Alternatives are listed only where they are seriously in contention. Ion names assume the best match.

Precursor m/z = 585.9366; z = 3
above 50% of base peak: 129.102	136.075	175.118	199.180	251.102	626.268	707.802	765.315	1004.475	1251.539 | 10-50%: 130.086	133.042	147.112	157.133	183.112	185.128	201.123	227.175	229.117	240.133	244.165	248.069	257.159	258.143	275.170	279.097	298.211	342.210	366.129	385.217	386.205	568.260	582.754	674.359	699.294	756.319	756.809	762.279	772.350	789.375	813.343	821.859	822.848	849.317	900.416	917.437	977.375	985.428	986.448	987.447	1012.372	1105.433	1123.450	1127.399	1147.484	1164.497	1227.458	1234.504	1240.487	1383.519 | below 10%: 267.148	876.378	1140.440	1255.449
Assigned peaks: y1-H2O (129.102), y1-NH3 (130.086), imm C(cam) (133.042), imm Y (136.075), y1 (147.112), a2 (199.180), internal LD-CO (201.123), b2 (227.175), internal LD (229.117), internal SC(cam) (248.069), internal YS (251.102), y2-H2O (257.159), y2-NH3 (258.143), y2 (275.170), internal DY (279.097), internal DYS (366.129), y3-H2O (385.217), y3-NH3 (386.205), y9++ (582.754), y10++ (626.268), y5 (674.359), y11-NH3++ (699.294), y11++ (707.802), y12-H2O++ (756.319), y12-NH3++ (756.809), y12++ (765.315), y6-NH3 (772.350), y6 (789.375), y13-NH3++ (813.343), y13++ (821.859), y7-NH3 (900.416), y7 (917.437), y8-H2O (986.448), y8-NH3 (987.447), y8 (1004.475), y9-NH3 (1147.484), y9 (1164.497), y10-NH3 (1234.504), y10 (1251.539)
Top hit: ILDYSC(cam)SQDRDQQK
How sure: very high
Modified residues: carbamidomethylation on C6 | Molecular formula: C71H114N22O28S | Theoretical neutral mass: 1754.7894 Da | Bonds covered: 11 of 13 | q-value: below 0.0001 | Source protein: ubiquitinyl hydrolase 1 (MEDL_16829, A0A8S3R4V8) | Residues: 539-552 | Observed mass: 1754.788 Da

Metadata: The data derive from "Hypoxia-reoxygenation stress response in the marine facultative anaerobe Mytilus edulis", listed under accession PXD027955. Sample origin: Mytilus edulis. Sample conditions: material: digestive gland mitochondria; extract: phosphoprotein enrichment; treatment: hypoxia-reoxygenation (10 min anoxia, 15 min reoxygenation). Digestion was done with trypsin. For these measurements the instrument was Q Exactive.